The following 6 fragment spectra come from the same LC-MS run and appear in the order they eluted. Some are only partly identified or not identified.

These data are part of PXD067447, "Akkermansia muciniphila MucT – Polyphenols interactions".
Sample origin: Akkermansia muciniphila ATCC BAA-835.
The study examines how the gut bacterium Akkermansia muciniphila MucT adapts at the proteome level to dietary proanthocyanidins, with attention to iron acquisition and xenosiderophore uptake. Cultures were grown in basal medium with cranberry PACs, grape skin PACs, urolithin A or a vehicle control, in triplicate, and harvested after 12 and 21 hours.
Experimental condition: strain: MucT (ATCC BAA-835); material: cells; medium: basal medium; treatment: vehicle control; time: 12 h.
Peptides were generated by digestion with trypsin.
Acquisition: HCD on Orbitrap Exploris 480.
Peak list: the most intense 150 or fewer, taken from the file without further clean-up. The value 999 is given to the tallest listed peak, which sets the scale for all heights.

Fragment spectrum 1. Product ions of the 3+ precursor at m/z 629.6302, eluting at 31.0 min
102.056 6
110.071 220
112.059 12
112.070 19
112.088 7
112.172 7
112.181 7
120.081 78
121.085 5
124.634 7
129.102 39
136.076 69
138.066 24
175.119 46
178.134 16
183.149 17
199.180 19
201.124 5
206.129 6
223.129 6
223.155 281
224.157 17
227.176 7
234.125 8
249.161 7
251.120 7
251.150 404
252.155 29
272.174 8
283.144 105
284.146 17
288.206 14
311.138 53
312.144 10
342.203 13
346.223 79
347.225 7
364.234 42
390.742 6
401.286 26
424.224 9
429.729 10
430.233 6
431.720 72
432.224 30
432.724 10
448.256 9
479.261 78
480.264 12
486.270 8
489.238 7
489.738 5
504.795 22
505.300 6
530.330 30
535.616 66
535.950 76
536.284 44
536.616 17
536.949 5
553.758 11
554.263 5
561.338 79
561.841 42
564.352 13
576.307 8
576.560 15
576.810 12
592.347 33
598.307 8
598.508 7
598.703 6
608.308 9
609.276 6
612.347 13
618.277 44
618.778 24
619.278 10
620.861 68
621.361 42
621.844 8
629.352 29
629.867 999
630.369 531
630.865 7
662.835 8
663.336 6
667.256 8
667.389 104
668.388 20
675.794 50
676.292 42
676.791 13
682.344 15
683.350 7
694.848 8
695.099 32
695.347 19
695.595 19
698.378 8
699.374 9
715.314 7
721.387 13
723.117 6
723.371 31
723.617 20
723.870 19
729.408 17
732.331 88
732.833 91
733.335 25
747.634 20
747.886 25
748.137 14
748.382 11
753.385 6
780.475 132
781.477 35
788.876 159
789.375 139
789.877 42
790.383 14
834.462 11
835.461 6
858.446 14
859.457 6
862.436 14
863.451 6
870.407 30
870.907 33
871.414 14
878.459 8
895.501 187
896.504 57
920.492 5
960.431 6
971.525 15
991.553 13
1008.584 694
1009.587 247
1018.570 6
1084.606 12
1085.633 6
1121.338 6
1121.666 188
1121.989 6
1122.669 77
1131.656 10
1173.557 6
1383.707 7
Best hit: FYLLDEEDYPC[Propionamide]RPR
Certainty: more likely than not, 70%
Other possibilities: anything else (less likely, 30%)
Ion assignments:
102.056 → immonium E
112.088 → immonium R-NH3
120.081 → immonium F
121.085 → immonium F iso1
136.076 → immonium Y
175.119 → y_1
206.129 → y_3-NH3 2+
272.174 → y_2
283.144 → a_2
284.146 → a_2 iso1
311.138 → b_2
312.144 → b_2 iso1
424.224 → b_3
431.720 → y_6 2+
432.224 → y_6 2+ iso1
432.724 → y_6 2+ iso2
489.238 → y_7 2+
489.738 → y_7 2+ iso1
553.758 → y_8 2+
554.263 → y_8 2+ iso1
609.276 → y_9-H2O 2+
618.277 → y_9 2+
618.778 → y_9 2+ iso1
619.278 → y_9 2+ iso2
675.794 → y_10 2+
676.292 → y_10 2+ iso1
676.791 → y_10 2+ iso2
682.344 → y_5-NH3
683.350 → y_5-NH3 iso1
699.374 → y_5
732.331 → y_11 2+
732.833 → y_11 2+ iso1
733.335 → y_11 2+ iso2
788.876 → y_12 2+
789.375 → y_12 2+ iso1
789.877 → y_12 2+ iso2
790.383 → y_12 2+ iso3
862.436 → y_6
870.407 → y_13 2+
870.907 → y_13 2+ iso1
871.414 → y_13 2+ iso2
960.431 → y_7-NH3

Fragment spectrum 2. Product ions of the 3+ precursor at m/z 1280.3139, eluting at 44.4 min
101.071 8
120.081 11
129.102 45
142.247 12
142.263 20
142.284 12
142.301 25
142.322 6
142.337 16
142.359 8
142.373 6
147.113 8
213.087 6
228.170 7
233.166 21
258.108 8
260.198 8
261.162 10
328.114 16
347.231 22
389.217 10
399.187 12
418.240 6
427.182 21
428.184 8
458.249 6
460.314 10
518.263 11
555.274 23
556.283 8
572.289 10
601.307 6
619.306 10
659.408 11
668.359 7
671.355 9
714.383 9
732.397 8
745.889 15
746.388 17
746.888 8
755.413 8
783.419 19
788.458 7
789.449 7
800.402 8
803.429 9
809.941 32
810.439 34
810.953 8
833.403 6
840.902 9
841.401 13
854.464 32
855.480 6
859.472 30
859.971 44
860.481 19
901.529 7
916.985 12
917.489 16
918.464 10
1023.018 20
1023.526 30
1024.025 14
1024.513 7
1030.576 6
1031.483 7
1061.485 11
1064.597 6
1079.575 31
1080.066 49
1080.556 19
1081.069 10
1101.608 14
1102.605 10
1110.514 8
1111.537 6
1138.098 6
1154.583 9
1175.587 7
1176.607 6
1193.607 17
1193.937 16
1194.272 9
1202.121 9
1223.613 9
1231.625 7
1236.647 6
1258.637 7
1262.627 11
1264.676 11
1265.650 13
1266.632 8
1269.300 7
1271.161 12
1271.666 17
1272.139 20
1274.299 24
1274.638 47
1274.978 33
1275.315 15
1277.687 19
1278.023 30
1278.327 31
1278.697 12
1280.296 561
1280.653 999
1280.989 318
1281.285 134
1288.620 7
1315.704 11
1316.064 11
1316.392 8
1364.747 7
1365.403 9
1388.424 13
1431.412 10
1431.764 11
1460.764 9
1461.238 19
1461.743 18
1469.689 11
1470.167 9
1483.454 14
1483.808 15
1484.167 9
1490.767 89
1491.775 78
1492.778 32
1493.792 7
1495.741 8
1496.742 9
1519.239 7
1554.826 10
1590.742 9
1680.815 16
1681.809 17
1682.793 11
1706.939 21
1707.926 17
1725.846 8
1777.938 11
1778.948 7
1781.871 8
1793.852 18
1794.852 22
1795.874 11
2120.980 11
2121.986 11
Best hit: FIQETLADFRESGADLPDDVKPEYAEIEAQLSLK at M+1
Certainty: less likely, 30%
Other possibilities: anything else (more likely than not, 70%)
Ion assignments:
101.071 → immonium Q
120.081 → immonium F
129.102 → y_1-H2O
147.113 → y_1
233.166 → a_2
260.198 → y_2
261.162 → b_2
328.114 → internal-PDD
347.231 → y_3
389.217 → b_3
427.182 → internal-PDDV
428.184 → internal-PDDV iso1
460.314 → y_4
518.263 → b_4
555.274 → internal-PDDVK
601.307 → b_5-H2O
619.306 → b_5
659.408 → y_6
714.383 → b_6-H2O
732.397 → b_6
745.889 → y_13 2+
746.388 → y_13 2+ iso1
746.888 → y_13 2+ iso2
788.458 → y_7
803.429 → b_7
809.941 → y_14 2+
810.439 → y_14 2+ iso1
840.902 → b_15 2+
841.401 → b_15 2+ iso1
859.472 → y_15 2+
859.971 → y_15 2+ iso1
901.529 → y_8
916.985 → y_16 2+
917.489 → y_16 2+ iso1
918.464 → b_8
1023.018 → y_18 2+
1023.526 → y_18 2+ iso1
1024.025 → y_18 2+ iso2
1030.576 → y_9
1079.575 → y_19 2+
1101.608 → y_10
1102.605 → y_10 iso1
1110.514 → b_20 2+
1264.676 → y_11
1274.299 → p-NH3 3+
1274.638 → p-NH3 3+ iso1
1274.978 → p-NH3 3+ iso2
1275.315 → p-NH3 3+ iso3
1490.767 → y_13
1491.775 → y_13 iso1
1492.778 → y_13 iso2
1493.792 → y_13 iso3
1680.815 → b_15
1681.809 → b_15 iso1
1793.852 → b_16
1794.852 → b_16 iso1
2120.980 → b_19
2121.986 → b_19 iso1

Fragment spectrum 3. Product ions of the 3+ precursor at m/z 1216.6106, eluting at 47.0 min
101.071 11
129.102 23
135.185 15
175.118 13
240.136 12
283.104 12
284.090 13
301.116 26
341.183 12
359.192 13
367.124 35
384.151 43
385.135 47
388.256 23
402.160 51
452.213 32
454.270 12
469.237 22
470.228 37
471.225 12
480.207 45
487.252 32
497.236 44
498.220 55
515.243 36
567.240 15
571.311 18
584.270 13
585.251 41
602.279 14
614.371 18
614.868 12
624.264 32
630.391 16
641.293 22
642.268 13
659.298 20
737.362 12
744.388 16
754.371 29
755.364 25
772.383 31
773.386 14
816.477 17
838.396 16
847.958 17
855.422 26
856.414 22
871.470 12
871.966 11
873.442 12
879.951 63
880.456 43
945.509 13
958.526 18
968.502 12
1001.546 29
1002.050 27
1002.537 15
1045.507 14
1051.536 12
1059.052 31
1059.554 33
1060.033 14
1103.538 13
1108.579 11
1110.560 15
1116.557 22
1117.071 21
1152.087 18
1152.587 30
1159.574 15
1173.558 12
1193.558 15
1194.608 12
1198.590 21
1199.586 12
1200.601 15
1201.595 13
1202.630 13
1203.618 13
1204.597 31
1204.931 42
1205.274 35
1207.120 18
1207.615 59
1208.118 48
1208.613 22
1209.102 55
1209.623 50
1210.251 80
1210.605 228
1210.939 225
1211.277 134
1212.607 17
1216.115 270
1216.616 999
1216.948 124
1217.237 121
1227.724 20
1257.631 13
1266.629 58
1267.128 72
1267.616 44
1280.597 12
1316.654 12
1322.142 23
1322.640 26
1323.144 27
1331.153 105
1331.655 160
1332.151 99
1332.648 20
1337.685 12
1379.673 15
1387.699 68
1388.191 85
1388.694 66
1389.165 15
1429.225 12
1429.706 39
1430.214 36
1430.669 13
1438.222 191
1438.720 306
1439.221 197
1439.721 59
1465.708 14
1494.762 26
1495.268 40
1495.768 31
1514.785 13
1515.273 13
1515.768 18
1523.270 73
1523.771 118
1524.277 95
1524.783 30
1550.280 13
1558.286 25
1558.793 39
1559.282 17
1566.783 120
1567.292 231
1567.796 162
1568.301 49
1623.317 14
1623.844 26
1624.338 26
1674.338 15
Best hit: QGDTISGITIEDNADDLFAEQADRIAAWNKALGK at M+1
Certainty: almost certain, 99%
Ion assignments:
101.071 → a_1
129.102 → y_1-H2O
283.104 → b_3-H2O
284.090 → b_3-NH3
301.116 → b_3
359.192 → internal-TISG
384.151 → b_4-H2O
385.135 → b_4-NH3
388.256 → y_4
402.160 → b_4
487.252 → a_5
497.236 → b_5-H2O
498.220 → b_5-NH3
515.243 → b_5
584.270 → b_6-H2O
585.251 → b_6-NH3
602.279 → b_6
614.371 → y_11 2+
614.868 → y_11 2+ iso1
630.391 → y_6
641.293 → b_7-H2O
642.268 → b_7-NH3
659.298 → b_7
744.388 → a_8
754.371 → b_8-H2O
755.364 → b_8-NH3
772.383 → b_8
773.386 → b_8 iso1
816.477 → y_7
855.422 → b_9-H2O
856.414 → b_9-NH3
871.470 → y_16 2+
871.966 → y_16 2+ iso1
873.442 → b_9
968.502 → b_10-H2O
1001.546 → y_18 2+
1002.050 → y_18 2+ iso1
1059.052 → y_19 2+
1059.554 → y_19 2+ iso1
1116.557 → y_20 2+
1152.087 → y_21 2+
1152.587 → y_21 2+ iso1
1200.601 → y_22-NH3 2+
1209.102 → y_22 2+
1210.251 → p-H2O 3+
1210.605 → p-NH3 3+
1210.939 → p-NH3 3+ iso1
1211.277 → p-NH3 3+ iso2
1227.724 → y_11
1257.631 → y_23-H2O 2+
1266.629 → y_23 2+
1267.128 → y_23 2+ iso1
1322.142 → y_24-H2O 2+
1322.640 → y_24-H2O 2+ iso1
1323.144 → y_24-H2O 2+ iso2
1331.153 → y_24 2+
1331.655 → y_24 2+ iso1
1332.151 → y_24 2+ iso2
1332.648 → y_24 2+ iso3
1387.699 → y_25 2+
1388.191 → y_25 2+ iso1
1388.694 → y_25 2+ iso2
1429.225 → y_26-H2O 2+
1429.706 → y_26-NH3 2+
1430.214 → y_26-NH3 2+ iso1
1438.222 → y_26 2+
1438.720 → y_26 2+ iso1
1439.221 → y_26 2+ iso2
1439.721 → y_26 2+ iso3
1494.762 → y_27 2+
1495.268 → y_27 2+ iso1
1495.768 → y_27 2+ iso2
1523.270 → y_28 2+
1523.771 → y_28 2+ iso1
1524.277 → y_28 2+ iso2
1524.783 → y_28 2+ iso3
1558.286 → y_29-NH3 2+
1558.793 → y_29-NH3 2+ iso1
1559.282 → y_29-NH3 2+ iso2
1566.783 → y_29 2+
1567.292 → y_29 2+ iso1
1567.796 → y_29 2+ iso2
1568.301 → y_29 2+ iso3
1623.317 → y_30 2+

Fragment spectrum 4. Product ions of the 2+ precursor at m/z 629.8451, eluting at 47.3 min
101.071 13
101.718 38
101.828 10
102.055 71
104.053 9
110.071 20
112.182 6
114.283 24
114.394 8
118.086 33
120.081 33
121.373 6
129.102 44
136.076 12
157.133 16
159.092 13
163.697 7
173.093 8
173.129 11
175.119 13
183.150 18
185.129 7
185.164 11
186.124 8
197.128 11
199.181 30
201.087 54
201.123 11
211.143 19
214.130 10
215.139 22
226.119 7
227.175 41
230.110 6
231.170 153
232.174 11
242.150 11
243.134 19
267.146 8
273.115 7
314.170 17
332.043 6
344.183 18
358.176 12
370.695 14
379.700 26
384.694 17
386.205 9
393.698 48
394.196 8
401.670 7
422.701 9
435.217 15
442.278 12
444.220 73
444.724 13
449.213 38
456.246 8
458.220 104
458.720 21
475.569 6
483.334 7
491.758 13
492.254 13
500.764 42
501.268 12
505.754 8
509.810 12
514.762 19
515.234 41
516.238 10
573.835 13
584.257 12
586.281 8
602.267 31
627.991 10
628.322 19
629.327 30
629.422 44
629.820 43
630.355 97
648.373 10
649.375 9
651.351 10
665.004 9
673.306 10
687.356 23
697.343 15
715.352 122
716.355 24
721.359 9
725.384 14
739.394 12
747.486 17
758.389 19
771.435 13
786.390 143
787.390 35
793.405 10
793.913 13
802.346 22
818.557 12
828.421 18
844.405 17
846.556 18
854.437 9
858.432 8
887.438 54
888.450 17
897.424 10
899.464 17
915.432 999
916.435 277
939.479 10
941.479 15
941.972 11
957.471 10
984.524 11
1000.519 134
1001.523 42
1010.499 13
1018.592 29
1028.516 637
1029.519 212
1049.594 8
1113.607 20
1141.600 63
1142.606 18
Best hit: GRWDSIAELLV
Certainty: almost certain, 99%
Ion assignments:
102.055 → immonium E
118.086 → y_1
157.133 → internal-IA-CO
159.092 → immonium W
173.093 → internal-AE-CO
173.129 → internal-SI-CO
185.129 → internal-IA
199.181 → internal-LL-CO
201.087 → internal-AE
201.123 → internal-SI
214.130 → b_2
215.139 → internal-EL-CO
227.175 → internal-LL
231.170 → y_2
232.174 → y_2 iso1
243.134 → internal-EL
314.170 → internal-IAE
358.176 → b_6 2+
384.694 → b_7-H2O 2+
393.698 → b_7 2+
394.196 → b_7 2+ iso1
449.213 → b_8-H2O 2+
458.220 → b_8 2+
458.720 → b_8 2+ iso1
505.754 → b_9-H2O 2+
514.762 → b_9 2+
515.234 → b_4
516.238 → b_4 iso1
584.257 → b_5-H2O
602.267 → b_5
687.356 → a_6
697.343 → b_6-H2O
715.352 → b_6
716.355 → b_6 iso1
758.389 → a_7
786.390 → b_7
787.390 → b_7 iso1
887.438 → a_8
888.450 → a_8 iso1
897.424 → b_8-H2O
915.432 → b_8
916.435 → b_8 iso1
1000.519 → a_9
1001.523 → a_9 iso1
1010.499 → b_9-H2O
1028.516 → b_9
1029.519 → b_9 iso1
1113.607 → a_10
1141.600 → b_10
1142.606 → b_10 iso1

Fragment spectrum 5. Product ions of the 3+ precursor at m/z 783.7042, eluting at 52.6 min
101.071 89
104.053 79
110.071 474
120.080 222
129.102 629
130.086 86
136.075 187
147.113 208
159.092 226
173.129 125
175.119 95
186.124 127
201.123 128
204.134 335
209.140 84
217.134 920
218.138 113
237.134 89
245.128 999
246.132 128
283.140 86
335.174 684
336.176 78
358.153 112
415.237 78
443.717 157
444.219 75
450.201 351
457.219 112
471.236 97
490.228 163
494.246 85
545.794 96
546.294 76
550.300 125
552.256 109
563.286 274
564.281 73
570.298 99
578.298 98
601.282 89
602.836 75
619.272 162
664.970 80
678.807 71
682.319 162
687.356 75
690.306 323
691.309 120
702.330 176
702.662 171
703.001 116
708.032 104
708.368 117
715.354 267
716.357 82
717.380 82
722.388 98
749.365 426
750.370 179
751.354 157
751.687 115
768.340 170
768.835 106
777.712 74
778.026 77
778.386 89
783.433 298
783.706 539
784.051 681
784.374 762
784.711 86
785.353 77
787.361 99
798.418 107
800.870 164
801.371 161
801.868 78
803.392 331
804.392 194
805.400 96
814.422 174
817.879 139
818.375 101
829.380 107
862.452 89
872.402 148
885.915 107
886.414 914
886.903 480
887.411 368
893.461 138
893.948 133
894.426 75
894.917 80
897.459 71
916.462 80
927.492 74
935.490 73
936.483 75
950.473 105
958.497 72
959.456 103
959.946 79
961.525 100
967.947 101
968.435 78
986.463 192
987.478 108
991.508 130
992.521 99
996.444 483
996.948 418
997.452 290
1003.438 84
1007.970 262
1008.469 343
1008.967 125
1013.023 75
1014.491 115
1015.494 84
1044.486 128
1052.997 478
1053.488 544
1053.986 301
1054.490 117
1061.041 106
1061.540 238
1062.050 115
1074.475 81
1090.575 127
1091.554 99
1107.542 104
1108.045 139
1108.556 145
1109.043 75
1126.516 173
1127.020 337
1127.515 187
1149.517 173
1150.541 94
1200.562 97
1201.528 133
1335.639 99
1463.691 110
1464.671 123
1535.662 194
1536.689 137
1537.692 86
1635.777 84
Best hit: PFIGYHVGDYWQHWLDMGK
Certainty: almost certain, 99%
Ion assignments:
101.071 → immonium Q
104.053 → immonium M
110.071 → immonium H
120.080 → immonium F
129.102 → y_1-H2O
130.086 → y_1-NH3
136.075 → immonium Y
147.113 → y_1
159.092 → immonium W
186.124 → y_2-H2O
204.134 → y_2
209.140 → internal-HV-CO
217.134 → a_2
218.138 → a_2 iso1
237.134 → internal-HV
245.128 → b_2
246.132 → b_2 iso1
335.174 → y_3
336.176 → y_3 iso1
358.153 → internal-GYH
415.237 → b_4
443.717 → y_7 2+
444.219 → y_7 2+ iso1
450.201 → y_4
457.219 → internal-GYHV
471.236 → internal-IGYH
550.300 → a_5
552.256 → internal-HWLD
563.286 → y_5
578.298 → b_5
682.319 → y_10 2+
687.356 → a_6
702.330 → y_17 3+
702.662 → y_17 3+ iso1
703.001 → y_17 3+ iso2
715.354 → b_6
716.357 → b_6 iso1
749.365 → y_6
750.370 → y_6 iso1
751.354 → y_18 3+
751.687 → y_18 3+ iso1
768.340 → y_12 2+
768.835 → y_12 2+ iso1
777.712 → p-H2O 3+
778.026 → p-NH3 3+
783.706 → p 3+
800.870 → b_13 2+
801.371 → b_13 2+ iso1
801.868 → b_13 2+ iso2
814.422 → b_7
817.879 → y_13 2+
818.375 → y_13 2+ iso1
886.414 → y_7
887.411 → y_7 iso1
967.947 → y_15 2+
986.463 → b_9
996.444 → y_16 2+
996.948 → y_16 2+ iso1
997.452 → y_16 2+ iso2
1007.970 → b_16 2+
1008.469 → b_16 2+ iso1
1008.967 → b_16 2+ iso2
1014.491 → y_8
1015.494 → y_8 iso1
1044.486 → y_17-NH3 2+
1052.997 → y_17 2+
1126.516 → y_18 2+
1127.020 → y_18 2+ iso1
1127.515 → y_18 2+ iso2
1149.517 → b_10
1200.562 → y_9
1335.639 → b_11
1463.691 → b_12
1535.662 → y_12

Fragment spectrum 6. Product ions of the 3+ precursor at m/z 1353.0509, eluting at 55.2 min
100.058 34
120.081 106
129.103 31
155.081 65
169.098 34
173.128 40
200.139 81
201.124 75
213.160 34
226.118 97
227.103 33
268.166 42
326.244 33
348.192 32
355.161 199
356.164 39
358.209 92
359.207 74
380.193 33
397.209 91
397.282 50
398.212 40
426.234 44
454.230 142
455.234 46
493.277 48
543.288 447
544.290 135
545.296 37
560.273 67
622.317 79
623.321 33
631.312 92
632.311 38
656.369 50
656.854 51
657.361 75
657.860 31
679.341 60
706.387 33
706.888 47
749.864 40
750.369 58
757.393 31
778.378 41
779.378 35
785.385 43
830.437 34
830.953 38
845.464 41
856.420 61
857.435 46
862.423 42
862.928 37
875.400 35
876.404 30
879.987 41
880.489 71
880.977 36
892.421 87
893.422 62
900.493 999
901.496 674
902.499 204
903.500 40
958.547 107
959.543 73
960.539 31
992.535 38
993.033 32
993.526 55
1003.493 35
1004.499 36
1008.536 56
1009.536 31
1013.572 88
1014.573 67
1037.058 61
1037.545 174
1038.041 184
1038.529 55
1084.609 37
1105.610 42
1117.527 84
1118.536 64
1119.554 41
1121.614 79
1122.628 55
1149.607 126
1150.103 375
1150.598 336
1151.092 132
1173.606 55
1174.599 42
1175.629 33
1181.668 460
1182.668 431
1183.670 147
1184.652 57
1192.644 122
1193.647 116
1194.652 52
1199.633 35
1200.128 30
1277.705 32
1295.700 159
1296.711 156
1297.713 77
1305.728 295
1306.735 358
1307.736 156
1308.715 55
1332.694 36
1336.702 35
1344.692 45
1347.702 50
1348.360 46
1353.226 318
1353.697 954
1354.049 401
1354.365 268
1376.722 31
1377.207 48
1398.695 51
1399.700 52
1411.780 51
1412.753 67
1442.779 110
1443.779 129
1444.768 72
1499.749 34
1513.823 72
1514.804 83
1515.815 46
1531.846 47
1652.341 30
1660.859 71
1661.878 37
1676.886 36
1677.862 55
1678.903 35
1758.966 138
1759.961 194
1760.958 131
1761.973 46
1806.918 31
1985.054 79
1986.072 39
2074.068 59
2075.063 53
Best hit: no confident match